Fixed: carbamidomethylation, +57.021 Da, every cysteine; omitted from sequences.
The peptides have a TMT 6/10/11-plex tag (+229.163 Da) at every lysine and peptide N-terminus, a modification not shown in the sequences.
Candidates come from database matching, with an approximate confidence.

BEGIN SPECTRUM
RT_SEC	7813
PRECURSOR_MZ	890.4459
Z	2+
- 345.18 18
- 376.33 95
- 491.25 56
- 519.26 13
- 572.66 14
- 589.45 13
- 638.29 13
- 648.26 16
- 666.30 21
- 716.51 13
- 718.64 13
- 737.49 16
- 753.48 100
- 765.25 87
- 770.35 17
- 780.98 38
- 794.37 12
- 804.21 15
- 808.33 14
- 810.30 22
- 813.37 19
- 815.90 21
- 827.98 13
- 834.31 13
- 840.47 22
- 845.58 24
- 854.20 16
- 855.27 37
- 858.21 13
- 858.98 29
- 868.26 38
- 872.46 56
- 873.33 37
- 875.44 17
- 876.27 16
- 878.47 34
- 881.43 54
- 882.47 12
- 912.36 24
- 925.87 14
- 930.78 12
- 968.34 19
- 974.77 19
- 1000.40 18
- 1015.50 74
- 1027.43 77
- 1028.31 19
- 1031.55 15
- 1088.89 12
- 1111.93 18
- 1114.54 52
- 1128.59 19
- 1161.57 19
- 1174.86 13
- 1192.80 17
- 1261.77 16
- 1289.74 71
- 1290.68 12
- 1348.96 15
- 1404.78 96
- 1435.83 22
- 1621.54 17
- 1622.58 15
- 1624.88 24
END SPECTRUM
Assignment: DSSFVFDFDDK
Estimated probability: 99%
Modifications: only the fixed ones
Formula: C76[13C]8H120N14[15N]2O26
Monoisotopic mass: 1778.8769 Da
Precursor error: +0.2 ppm
Bond coverage: 8 of 10
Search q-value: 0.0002
Protein: Nucleic acid binding protein (PAPYR_5400, A0ABQ8UKV9)
Observed mass: 1778.877 Da
Peaks accounted for: y1 (376.33) | y4 (753.48) | y5 (868.26) | y6 (1015.50) | y7 (1114.54) | y8 (1261.77) | y10 (1435.83) | y10^2 (718.64) | b1 (345.18) | b3 (519.26) | b4 (666.30) | b5 (765.25) | b6 (912.36) | b7 (1027.43) | b9 (1289.74) | b10 (1404.78) | b4-18 (648.26) | a4 (638.29) | y2 or a3 (491.25) | parent-18^2 (881.43) | b7 13C (1028.31) | b9 13C (1290.68)

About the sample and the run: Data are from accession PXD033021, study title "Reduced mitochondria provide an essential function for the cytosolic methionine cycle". The sample derives from Paratrimastix pyriformis. Conditions of this sample: material: cells; tmt channels: differential centrifugation subcellular fractions (LOPIT). The proteins underwent trypsin digestion. Instrument: Orbitrap Fusion, CID. Fragment tolerance: 0.5 m/z.